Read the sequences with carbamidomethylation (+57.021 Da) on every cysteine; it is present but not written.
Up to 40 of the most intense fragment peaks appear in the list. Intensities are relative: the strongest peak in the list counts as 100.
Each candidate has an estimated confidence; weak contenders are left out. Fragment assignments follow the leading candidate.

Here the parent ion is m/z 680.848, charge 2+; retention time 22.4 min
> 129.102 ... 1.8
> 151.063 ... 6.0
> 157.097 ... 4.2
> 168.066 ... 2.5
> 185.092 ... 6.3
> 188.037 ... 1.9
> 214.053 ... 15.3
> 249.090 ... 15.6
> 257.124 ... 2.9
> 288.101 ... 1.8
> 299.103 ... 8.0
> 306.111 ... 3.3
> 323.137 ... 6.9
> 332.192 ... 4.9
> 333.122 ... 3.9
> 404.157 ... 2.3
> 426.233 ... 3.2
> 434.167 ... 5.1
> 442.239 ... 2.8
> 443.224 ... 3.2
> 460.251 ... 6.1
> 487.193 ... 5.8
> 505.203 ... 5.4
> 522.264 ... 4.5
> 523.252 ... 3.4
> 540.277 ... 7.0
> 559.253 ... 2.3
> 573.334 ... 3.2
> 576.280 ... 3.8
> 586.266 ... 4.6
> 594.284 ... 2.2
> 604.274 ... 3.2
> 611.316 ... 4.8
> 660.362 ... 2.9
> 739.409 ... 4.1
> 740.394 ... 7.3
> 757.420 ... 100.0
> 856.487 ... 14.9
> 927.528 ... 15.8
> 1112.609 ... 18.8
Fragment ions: {"y3 +NAK": 332.192, "y4 +Q": 460.251, "y5 +I": 573.334, "y6 +S": 660.362, "y7 +P": 757.420, "y8 +V": 856.487, "y9 +A": 927.528, "y11 +GQ": 1112.609, "b2 +TM[Oxidation]": 249.090, "b3 +G": 306.111, "b4 +Q": 434.167, "b5 +A": 505.203, "b6 +V": 604.274, "y1-H2O": 129.102, "y4-H2O": 442.239, "y4-NH3": 443.224, "y7-H2O": 739.409, "y7-NH3": 740.394, "b2-CH4SO": 185.092, "b3-H2O": 288.101, "b5-H2O": 487.193, "b6-CH4SO": 540.277, "b6-H2O": 586.266, "a6": 576.280, "internal GQA": 257.124, "internal M[Oxidation]GQ": 333.122, "internal M[Oxidation]GQA": 404.157, "internal PSIQ": 426.233, "internal PSIQNA": 611.316}
Rank 1: TM[Oxidation]GQAVPSIQNAK (confidence 99%)
Molecular formula: C56H97N17O20S | Cleavages seen: 9 of 12 | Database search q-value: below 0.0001 | From protein: Probable glucan endo-1,3-beta-glucosidase eglC (SMACR_00971, A0A8S8ZLF7) | Protein positions: 253-265 | Species: Sordaria macrospora | Observed mass: 1359.681 Da

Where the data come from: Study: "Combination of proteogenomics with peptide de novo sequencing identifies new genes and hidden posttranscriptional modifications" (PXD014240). The sample was taken from Sordaria macrospora. Experimental condition: strain: R19027 (wild type); genotype: wild type; genome: PRJNA391581; material: mycelium; time: 7 days; medium: BMM liquid medium; method: trypsin digestion, pH 8. Protein cleavage by trypsin.